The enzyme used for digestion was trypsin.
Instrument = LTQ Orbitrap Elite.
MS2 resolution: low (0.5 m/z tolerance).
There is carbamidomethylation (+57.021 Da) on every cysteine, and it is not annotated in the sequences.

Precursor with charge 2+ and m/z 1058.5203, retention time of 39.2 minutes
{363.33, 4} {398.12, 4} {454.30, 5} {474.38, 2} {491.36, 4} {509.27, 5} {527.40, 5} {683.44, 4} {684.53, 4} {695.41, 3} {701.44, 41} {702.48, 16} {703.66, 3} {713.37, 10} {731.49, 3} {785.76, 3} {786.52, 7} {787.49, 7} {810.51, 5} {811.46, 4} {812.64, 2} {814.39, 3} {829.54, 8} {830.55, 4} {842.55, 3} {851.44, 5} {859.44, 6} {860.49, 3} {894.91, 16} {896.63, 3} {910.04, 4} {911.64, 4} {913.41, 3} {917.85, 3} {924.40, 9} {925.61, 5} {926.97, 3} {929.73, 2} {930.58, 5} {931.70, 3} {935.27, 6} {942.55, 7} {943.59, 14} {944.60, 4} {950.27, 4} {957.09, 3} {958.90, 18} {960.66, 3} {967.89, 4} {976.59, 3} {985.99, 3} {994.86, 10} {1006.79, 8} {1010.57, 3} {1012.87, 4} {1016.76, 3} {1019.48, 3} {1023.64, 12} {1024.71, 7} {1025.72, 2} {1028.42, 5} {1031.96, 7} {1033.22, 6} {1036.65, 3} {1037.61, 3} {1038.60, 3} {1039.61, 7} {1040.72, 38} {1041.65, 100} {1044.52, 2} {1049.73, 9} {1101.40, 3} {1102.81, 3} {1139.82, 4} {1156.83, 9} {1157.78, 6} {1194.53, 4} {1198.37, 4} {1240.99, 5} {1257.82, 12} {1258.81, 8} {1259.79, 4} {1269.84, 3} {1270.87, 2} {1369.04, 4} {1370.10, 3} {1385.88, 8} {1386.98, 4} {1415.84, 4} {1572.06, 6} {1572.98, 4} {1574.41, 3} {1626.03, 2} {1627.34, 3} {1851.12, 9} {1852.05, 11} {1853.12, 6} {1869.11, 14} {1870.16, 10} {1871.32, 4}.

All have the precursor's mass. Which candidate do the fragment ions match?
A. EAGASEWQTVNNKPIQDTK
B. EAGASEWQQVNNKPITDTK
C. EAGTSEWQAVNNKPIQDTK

Choose A, EAGASEWQTVNNKPIQDTK.

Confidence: 99%
Labelled peaks:
y3 363.33
y4-NH3 474.38
y4 491.36
b6-H2O 527.40
y6-H2O 683.44
y6 701.44
y6 isotope 702.48
b7-H2O 713.37
b7 731.49
y7 829.54
y7 isotope 830.55
b8-NH3 842.55
b8 859.44
b8 isotope 860.49
y15++ 894.91
b9-H2O 942.55
y8 943.59
y8 isotope 944.60
y17++ 958.90
b9 960.66
y9-H2O 1039.61
y9-NH3 1040.72
b10-H2O 1041.65
parent-H2O++ 1049.73
y10-NH3 1139.82
y10 1156.83
y10 isotope 1157.78
y11 1257.82
y11 isotope 1258.81
y12 1385.88
y12 isotope 1386.98
b13 1415.84
y13 1572.06
y13 isotope 1572.98
b15 1626.03
b17-H2O 1851.12
b17-NH3 1852.05
b17-NH3 isotope 1853.12
b17 1869.11
b17 isotope 1870.16